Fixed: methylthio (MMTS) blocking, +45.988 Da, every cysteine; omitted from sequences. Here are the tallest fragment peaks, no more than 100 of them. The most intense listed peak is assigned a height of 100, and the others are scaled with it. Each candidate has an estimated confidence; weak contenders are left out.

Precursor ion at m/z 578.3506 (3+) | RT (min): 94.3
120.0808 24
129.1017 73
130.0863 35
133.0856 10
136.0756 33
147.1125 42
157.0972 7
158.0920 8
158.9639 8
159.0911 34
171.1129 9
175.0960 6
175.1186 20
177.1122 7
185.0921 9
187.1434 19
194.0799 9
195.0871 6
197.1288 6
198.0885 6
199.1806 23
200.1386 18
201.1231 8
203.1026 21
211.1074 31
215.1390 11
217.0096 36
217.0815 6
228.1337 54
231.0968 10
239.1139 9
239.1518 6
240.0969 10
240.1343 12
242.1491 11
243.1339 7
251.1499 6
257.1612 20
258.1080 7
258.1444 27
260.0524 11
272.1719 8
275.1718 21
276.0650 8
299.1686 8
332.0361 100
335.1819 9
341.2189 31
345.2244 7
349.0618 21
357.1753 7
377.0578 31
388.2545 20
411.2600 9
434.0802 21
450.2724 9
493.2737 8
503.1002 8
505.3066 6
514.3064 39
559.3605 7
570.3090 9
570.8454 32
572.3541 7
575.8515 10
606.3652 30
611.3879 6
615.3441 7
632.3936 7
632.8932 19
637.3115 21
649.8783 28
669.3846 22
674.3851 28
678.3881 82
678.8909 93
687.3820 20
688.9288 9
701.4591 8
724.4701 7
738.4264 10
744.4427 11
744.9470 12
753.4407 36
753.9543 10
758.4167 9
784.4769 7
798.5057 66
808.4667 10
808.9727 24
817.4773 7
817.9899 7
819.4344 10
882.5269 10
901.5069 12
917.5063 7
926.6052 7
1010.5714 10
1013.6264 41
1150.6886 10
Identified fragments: 147.1125 [y1 +K] | 275.1718 [y2 +Q] | 388.2545 [y3 +L] | 701.4591 [y6 +SLL] | 798.5057 [y7 +P] | 926.6052 [y8 +K] | 1013.6264 [y9 +S] | 1150.6886 [y10 +H] | 575.8515 [y10++] | 632.3936 [y11++ +L] | 688.9288 [y12++ +L] | 817.4773 [y14++ +QE] | 228.1337 [b2 +VQ] | 357.1753 [b3 +E] | 129.1017 [y1-H2O] | 130.0863 [y1-NH3] | 257.1612 [y2-H2O] | 258.1444 [y2-NH3] | 744.4427 [y13-H2O++] | 744.9470 [y13-NH3++] | 808.4667 [y14-H2O++] | 808.9727 [y14-NH3++] | 211.1074 [b2-NH3] | 917.5063 [b8-H2O] | 200.1386 [a2] | 572.3541 [precursor-H2O+++] | 411.2600 [internal PSLL] | 493.2737 [internal ELLH]
Top hit: VQELLHSKPSLLLQK
Estimated confidence: firm, 99%
Mass error: +3.0 ppm | Explained intensity: 32% | Organism: Saccharomyces cerevisiae

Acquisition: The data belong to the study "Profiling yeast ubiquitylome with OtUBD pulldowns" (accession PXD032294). Species: Saccharomyces cerevisiae. The study tests an affinity resin built from a high-affinity ubiquitin-binding domain (OtUBD) for enriching ubiquitylated proteins from budding yeast lysates. One experiment compares OtUBD resin with a control resin under native and denaturing lysis. A second compares OtUBD-enriched ubiquitylomes of wild-type yeast with E3 ligase deletion strains (bre1Δ, pib1Δ) by label-free quantitation. Conditions of this sample: material: whole cell lysate, affinity pulldown eluate; medium: YPD; time: mid-exponential phase. Cleaved with trypsin. Recorded on Q Exactive.